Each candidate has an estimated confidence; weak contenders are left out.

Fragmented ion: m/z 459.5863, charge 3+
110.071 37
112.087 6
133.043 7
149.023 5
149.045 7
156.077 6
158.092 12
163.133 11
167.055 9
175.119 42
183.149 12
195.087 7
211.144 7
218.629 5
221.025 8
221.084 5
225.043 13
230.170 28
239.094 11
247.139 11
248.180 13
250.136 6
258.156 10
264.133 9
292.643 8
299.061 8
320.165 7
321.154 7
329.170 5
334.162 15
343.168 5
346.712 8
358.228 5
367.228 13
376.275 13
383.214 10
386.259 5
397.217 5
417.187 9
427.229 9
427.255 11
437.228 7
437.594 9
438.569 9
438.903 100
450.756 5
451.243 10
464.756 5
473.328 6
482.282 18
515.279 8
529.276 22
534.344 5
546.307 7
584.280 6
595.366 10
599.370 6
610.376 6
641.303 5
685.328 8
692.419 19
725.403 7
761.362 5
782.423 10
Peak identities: Imm-H (110.071), Imm-R-NH3 (112.087), Imm-C(cam) (133.043), y(1)-NH3 (158.092), y(1) (175.119), whole tag (230.170), b(2)²⁺ (264.133), b(3)²⁺ (292.643), b(4)-H2O²⁺ (334.162), b(4)²⁺ (343.168), y(6)²⁺ (346.712), b(1) (367.228), y(3) (383.214), y(4) (482.282), b(3) (584.280), y(5) (595.366), b(4) (685.328), y(6) (692.419)
Shortlist: {"[TMT6plex]-HC[Carbamidomethyl]GTPLVAHR": 0.99}
Modified residues: a TMT 6/10/11-plex tag on the N-terminus and carbamidomethylation on C2
Chemical formula: C56[13C]4H98N19[15N]O15S
Calculated mass: 1375.7346 Da
Precursor mass error: +1.8 ppm
Explained intensity: 36%
Bond coverage: 8 of 9
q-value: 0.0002

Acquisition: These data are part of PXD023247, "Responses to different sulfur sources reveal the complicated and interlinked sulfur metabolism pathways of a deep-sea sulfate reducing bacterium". The sample originates from Oceanidesulfovibrio marinus. Conditions of this sample: run type: fraction series; strain: CS1; material: cells. The peptides come from proteins digested with trypsin. Measured on Q Exactive Plus (HCD).